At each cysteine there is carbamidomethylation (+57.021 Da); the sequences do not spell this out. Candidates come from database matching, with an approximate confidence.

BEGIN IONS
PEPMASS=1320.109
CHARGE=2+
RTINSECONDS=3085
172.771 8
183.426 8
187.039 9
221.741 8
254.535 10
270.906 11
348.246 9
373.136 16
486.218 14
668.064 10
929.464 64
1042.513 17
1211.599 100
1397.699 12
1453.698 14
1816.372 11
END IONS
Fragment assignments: y8 (929.464), y11 +PGQ (1211.599), y14 +GGQ (1453.698), b4 (373.136), b5 +I (486.218)
First choice: DEAGIVSQEEQGGQPGQPTGQEELR
Confidence: 0.60
Lower-ranked matches: anything else, probability 0.40
Observed mass: 2638.203 Da

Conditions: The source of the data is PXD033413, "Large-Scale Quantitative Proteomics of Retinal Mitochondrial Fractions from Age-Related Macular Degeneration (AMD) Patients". The sample analysed here came from Homo sapiens. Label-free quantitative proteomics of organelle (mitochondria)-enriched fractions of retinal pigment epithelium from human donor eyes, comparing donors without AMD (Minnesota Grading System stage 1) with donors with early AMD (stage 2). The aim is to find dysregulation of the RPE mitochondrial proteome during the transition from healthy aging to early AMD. Recorded for this sample: material: retinal pigment epithelium, organelle-enriched fraction; clinical group: no AMD (Minnesota Grading System stage 1). Proteins were cut into peptides with trypsin. Instrument for these spectra: Orbitrap Fusion Lumos.